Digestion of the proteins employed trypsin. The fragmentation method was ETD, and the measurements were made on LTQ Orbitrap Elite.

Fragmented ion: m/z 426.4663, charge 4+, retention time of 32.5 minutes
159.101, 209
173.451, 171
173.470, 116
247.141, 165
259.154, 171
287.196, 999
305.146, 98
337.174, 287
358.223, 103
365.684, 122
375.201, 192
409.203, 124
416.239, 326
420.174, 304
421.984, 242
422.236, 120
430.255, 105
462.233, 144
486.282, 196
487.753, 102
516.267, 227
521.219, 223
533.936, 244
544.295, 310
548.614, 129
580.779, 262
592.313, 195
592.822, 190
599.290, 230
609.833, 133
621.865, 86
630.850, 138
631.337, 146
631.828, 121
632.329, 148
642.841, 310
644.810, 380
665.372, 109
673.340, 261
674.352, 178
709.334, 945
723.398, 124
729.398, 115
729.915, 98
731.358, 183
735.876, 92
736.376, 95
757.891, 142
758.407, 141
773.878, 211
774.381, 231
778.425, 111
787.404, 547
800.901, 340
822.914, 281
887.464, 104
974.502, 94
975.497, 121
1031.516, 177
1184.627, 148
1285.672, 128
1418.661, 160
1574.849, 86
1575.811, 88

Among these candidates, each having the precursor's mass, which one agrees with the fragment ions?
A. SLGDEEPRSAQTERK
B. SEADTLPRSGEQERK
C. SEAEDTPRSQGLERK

Which one? B, SEADTLPRSGEQERK. Match counts for c and z ions: 5 for A, 23 for B and 7 for C.

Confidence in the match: high
Peak labels: 287.196 z2, 305.146 c3, 337.174 z5++, 365.684 z6++, 409.203 z7++, 416.239 z3, 420.174 c4, 487.753 c9++, 516.267 c10++, 521.219 c5, 533.936 z14+++, 544.295 z4, 580.779 c11++, 592.313 z10++, 642.841 z11++, 644.810 c12++, 673.340 z5, 674.352 z5+H, 709.334 c13++, 731.358 c7, 735.876 z13++, 736.376 z13++ M+1, 887.464 c8, 974.502 c9, 1031.516 c10